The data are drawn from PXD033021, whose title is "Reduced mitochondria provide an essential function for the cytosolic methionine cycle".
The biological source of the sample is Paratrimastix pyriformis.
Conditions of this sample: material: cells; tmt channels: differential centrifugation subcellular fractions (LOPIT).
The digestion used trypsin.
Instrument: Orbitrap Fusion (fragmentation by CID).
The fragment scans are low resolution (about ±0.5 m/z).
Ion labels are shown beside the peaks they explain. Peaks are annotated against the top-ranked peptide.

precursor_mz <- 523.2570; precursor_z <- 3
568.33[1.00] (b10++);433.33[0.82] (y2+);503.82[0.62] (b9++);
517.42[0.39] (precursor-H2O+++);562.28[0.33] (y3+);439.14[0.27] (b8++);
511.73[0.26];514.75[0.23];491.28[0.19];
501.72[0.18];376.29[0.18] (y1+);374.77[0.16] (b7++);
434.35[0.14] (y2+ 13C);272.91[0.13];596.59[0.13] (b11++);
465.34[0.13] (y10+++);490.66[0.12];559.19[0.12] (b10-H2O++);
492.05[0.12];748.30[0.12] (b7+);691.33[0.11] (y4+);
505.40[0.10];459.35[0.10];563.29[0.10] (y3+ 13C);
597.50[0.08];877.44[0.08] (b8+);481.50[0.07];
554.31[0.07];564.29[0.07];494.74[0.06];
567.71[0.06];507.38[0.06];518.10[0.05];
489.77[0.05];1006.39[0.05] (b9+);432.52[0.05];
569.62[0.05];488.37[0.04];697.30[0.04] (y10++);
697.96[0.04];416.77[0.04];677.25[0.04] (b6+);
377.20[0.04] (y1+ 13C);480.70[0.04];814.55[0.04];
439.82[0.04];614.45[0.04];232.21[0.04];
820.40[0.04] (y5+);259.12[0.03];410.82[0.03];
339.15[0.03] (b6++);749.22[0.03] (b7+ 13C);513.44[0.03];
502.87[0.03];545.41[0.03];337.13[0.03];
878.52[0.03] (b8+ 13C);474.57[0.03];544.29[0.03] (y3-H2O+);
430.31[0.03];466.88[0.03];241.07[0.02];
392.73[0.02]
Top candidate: SSHDHLAEEEGK[TMT6plex] 99%
Modified residues: a TMT 6/10/11-plex tag on K12 | Error: +0.9 ppm | Bond coverage: 7 of 11 | Protein: E3 ubiquitin-protein ligase HERC2 (PAPYR_6903, A0ABQ8UH86) | Neutral mass: 1566.749 Da | Residues the ladder does not order: H3-L6